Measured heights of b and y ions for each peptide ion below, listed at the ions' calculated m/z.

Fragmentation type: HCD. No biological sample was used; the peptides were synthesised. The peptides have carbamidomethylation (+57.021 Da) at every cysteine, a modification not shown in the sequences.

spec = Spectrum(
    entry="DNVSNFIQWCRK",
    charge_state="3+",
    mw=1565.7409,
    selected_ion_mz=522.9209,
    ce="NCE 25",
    mz=[230.077, 329.146, 389.195, 445.737, 463.245, 519.271, 576.293, 619.809, 649.324, 669.343, 726.364, 777.382, 890.466],
    ab=[36, 5, 3, 6, 1, 11, 40, 100, 3, 53, 3, 4, 2],
    ann=["b2", "b3", "y5(2+)", "y6(2+)", "y3", "y7(2+)", "y8(2+)", "y9(2+)", "y4", "y10(2+)", "y11(2+)", "y5", "y6"]
)

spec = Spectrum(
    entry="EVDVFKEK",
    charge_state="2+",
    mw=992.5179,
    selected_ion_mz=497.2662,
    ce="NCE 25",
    mz=[147.113, 229.118, 276.155, 325.697, 344.145, 383.211, 404.250, 432.745, 443.214, 551.319, 650.387, 765.414, 847.420, 864.483],
    ab=[11, 19, 9, 13, 8, 19, 18, 13, 3, 62, 24, 100, 8, 3],
    ann=["y1", "b2", "y2", "y5(2+)", "b3", "y6(2+)", "y3", "y7(2+)", "b4", "y4", "y5", "y6", "b7", "y7"]
)

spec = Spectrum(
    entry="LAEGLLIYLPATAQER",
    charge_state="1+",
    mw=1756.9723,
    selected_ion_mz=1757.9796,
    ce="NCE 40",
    mz=[175.119, 185.128, 304.162, 314.171, 371.193, 432.220, 484.277, 503.257, 597.361, 604.305, 675.342, 710.445, 772.395, 873.508, 885.479, 1048.542, 1161.626, 1274.710, 1444.816, 1573.858],
    ab=[72, 20, 13, 13, 77, 12, 100, 19, 74, 13, 4, 16, 47, 9, 17, 10, 6, 5, 22, 2],
    ann=["y1", "b2", "y2", "b3", "b4", "y3", "b5", "y4", "b6", "y5", "y6", "b7", "y7", "b8", "y8", "y9", "y10", "y11", "y13", "y14"]
)

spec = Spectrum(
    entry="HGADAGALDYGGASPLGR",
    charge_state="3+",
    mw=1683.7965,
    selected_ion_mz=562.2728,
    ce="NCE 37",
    mz=[175.119, 195.088, 221.642, 232.140, 255.109, 265.158, 266.125, 290.627, 345.224, 347.169, 381.152, 404.683, 442.277, 452.189, 509.210, 514.725, 529.309, 543.236, 580.247, 600.346, 657.368, 693.331, 714.389, 808.358, 877.453, 971.422, 992.480, 1085.465],
    ab=[10, 10, 10, 6, 2, 2, 6, 3, 6, 3, 13, 2, 38, 13, 32, 1, 34, 1, 90, 15, 43, 15, 100, 64, 21, 1, 12, 2],
    ann=["y1", "b2", "y4(2+)", "y2", "b6(2+)", "y5(2+)", "b3", "b7(2+)", "y3", "b8(2+)", "b4", "b9(2+)", "y4", "b5", "b6", "b11(2+)", "y5", "b12(2+)", "b7", "y6", "y7", "b8", "y8", "b9", "y9", "b10", "y10", "b12"]
)